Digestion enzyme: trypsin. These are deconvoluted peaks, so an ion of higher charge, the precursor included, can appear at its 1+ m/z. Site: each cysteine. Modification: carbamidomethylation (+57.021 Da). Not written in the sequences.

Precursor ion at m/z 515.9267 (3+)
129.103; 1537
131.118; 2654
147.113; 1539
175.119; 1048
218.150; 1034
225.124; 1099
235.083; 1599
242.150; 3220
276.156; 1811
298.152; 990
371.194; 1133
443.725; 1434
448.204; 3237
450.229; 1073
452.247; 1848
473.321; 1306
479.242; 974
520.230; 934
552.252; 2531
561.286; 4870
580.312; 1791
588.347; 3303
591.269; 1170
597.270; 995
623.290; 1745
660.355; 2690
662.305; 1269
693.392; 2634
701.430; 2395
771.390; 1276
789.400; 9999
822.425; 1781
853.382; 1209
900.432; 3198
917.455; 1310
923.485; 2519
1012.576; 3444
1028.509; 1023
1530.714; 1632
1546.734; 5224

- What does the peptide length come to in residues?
  15 residues.

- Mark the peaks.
  147.11 y(1) +K; 218.15 y(2) +A; 452.25 y(4) +AY; 580.31 y(5) +Q; 693.39 y(6) +L; 923.49 y(8) +TE; 552.25 b(6); 623.29 b(7) +A; 853.38 b(9) +TE; 129.10 y(1)-H2O; 371.19 ELQ internal

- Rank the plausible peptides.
  1) GSHGNVATELQAYAK, high

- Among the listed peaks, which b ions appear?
  b6, b7 and b9.

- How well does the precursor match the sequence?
  Theory gives m/z 515.9267; the error is then 0.0 ppm.

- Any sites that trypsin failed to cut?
  Zero.